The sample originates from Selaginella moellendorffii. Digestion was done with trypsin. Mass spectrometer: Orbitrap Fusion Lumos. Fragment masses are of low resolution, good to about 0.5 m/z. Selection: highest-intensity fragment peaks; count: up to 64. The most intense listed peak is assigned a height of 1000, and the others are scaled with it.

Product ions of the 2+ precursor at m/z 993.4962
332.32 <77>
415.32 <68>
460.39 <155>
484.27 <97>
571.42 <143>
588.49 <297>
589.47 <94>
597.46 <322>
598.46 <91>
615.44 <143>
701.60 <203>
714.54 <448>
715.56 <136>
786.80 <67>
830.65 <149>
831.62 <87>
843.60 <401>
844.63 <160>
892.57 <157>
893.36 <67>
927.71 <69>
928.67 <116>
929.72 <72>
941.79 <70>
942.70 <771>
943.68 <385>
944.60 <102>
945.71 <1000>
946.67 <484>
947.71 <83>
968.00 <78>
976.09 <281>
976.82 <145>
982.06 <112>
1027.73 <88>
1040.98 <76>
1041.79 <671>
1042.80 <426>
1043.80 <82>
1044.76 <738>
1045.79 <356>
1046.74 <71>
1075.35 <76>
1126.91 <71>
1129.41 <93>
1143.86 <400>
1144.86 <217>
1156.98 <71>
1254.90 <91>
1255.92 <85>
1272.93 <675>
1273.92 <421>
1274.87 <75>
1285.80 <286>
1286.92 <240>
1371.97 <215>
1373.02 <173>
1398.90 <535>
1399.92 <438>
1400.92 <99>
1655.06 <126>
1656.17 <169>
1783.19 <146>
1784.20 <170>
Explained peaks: 332.32 y3 +QGK, 460.39 y4 +Q, 588.49 y5 +Q, 701.60 y6 +L, 830.65 y7 +E, 945.71 y8 +D, 1044.76 y9 +V, 1143.86 y10 +V, 1272.93 y11 +E, 1371.97 y12 +V, 786.80 y14 2+ +SL, 415.32 b4, 615.44 b6 +SL, 714.54 b7 +V, 843.60 b8 +E, 942.70 b9 +V, 1041.79 b10 +V, 1285.80 b12 +DE, 1398.90 b13 +L, 1655.06 b15 +QQ, 1783.19 b16 +Q, 571.42 y5-NH3, 927.71 y8-H2O, 928.67 y8-NH3, 1027.73 y9-NH3, 1126.91 y10-NH3, 1254.90 y11-H2O, 484.27 b5-H2O, 597.46 b6-H2O, 589.47 y5 isotope, 715.56 b7 isotope, 831.62 y7 isotope, 844.63 b8 isotope, 929.72 y8-NH3 isotope, 943.68 b9 isotope, 946.67 y8 isotope, 1042.80 b10 isotope, 1045.79 y9 isotope, 1144.86 y10 isotope, 1255.92 y11-H2O isotope, 1273.92 y11 isotope, 1286.92 b12 isotope, 1373.02 y12 isotope, 1399.92 b13 isotope, 1784.20 b16 isotope
Rank 1: (pyro)-QTMASLVEVVDELQQQGK (99%)
Mods: cyclisation to pyroglutamate on the N-terminus
Calculated mass: 1984.9776 Da
Intensity explained: 86%
Bonds covered: 12 of 17
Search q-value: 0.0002
From protein: protein-disulfide reductase (SELMODRAFT_440252, D8RAI0)
Location: 46-63
Neutral mass: 1984.978 Da
Stretches of unproven order: Q1-A4, S5-L6, G17-K18